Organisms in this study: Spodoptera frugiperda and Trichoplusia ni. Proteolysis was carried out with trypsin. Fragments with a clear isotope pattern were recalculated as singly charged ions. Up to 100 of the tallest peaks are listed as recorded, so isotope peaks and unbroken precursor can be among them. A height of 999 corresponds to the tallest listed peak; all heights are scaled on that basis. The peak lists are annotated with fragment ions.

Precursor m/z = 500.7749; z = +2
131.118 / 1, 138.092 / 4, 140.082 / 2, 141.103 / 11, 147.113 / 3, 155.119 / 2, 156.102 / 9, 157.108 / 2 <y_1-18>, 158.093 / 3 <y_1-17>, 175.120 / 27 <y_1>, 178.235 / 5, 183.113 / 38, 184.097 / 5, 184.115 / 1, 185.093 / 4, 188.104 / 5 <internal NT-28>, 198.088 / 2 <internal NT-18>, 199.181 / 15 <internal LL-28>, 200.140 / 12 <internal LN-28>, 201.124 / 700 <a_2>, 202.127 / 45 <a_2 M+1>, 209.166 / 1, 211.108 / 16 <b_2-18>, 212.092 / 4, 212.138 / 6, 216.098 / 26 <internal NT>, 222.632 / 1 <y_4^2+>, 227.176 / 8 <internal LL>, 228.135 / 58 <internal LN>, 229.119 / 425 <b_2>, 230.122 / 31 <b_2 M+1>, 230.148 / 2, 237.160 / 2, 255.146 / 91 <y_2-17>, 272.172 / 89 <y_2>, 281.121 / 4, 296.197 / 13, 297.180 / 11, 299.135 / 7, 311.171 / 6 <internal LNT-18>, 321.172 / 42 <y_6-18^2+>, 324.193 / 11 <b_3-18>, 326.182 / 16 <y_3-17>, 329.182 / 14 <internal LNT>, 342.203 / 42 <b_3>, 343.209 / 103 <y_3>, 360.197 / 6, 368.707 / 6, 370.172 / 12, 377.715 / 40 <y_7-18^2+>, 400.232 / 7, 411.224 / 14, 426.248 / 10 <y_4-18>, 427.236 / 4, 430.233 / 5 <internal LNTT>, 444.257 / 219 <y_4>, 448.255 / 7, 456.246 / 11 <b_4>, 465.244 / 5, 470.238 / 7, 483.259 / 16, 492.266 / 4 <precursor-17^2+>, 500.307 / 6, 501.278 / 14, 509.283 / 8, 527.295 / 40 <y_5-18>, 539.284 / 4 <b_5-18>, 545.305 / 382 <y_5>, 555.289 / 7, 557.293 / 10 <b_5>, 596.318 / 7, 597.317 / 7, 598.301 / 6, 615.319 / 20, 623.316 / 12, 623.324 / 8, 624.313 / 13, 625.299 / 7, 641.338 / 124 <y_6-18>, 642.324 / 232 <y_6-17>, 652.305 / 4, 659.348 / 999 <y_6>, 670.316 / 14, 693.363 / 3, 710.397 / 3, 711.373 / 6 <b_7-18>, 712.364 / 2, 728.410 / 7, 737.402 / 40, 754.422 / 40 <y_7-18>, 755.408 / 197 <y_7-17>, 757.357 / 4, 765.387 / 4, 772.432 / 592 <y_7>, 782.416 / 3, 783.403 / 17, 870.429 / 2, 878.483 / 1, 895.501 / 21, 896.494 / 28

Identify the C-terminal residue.
Residue: arginine (R).

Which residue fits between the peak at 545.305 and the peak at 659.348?
The gap is 114.043, which matches asparagine (N), residue mass 114.043.

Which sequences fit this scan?
DLLNTTAPR - 0.99

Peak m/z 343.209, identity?
Peak at m/z 343.209, assigned y_3: the last 3 residues (APR), charge 1+.

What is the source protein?
Probable glutamine--tRNA ligase (LOC113508384, A0A7E5X451, Trichoplusia ni), residues 566 to 574.